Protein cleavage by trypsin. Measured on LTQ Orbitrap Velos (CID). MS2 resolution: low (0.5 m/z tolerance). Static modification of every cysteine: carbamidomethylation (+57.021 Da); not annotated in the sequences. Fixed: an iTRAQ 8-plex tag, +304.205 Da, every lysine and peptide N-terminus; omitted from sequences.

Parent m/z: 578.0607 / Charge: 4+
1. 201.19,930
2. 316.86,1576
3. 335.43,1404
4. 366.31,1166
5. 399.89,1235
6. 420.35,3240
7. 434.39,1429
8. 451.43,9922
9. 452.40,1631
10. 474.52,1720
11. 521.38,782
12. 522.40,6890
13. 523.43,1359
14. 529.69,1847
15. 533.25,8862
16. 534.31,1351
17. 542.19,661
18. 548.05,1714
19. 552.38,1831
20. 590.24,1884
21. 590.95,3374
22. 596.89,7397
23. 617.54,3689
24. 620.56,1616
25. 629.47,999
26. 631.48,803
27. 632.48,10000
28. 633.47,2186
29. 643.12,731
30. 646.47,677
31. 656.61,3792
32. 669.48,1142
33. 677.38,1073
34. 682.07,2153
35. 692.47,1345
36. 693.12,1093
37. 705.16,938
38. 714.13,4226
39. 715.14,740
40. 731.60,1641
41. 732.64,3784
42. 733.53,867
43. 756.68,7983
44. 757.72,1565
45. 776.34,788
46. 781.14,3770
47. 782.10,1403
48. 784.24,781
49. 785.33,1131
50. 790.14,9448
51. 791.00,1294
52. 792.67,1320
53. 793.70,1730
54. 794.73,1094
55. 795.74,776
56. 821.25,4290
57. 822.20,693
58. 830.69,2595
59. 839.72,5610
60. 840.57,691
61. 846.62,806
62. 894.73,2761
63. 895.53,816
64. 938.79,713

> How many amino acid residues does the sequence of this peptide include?
Residue count: 15.

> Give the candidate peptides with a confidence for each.
EVVVDTEAHVQEM(+15.99)AK (99%)

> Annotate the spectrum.
y1 +K	451.43
y2 +A	522.40
y3 +M(+15.99)	669.48
y3^2	335.43
y4^2 +E	399.89
y8^2	617.54
y9^2 +E	682.07
y10^2 +T	732.64
y11^2 +D	790.14
y12^2 +V	839.72
y14^2 +VV	938.79
b2 +EV	533.25
b3 +V	632.48
b4 +V	731.60
b5 +D	846.62
b9^2	643.12
b10^2 +V	692.47
b11^2 +Q	756.68
b12^2 +E	821.25
b13^2 +M(+15.99)	894.73
b1 or y1-17	434.39
y1 iso1	452.40
y2 iso1	523.43
b2 iso1	534.31
b3 iso1	633.47

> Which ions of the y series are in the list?
y1, y2, y3, y4, y8, y9, y10, y11, y12 and y14.

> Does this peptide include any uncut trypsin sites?
The peptide contains none.

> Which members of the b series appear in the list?
b2, b3, b4, b5, b9, b10, b11, b12 and b13.

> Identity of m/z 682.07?
m/z 682.07: y9^2, the last 9 residues (EAHVQEMAK), charge 2+.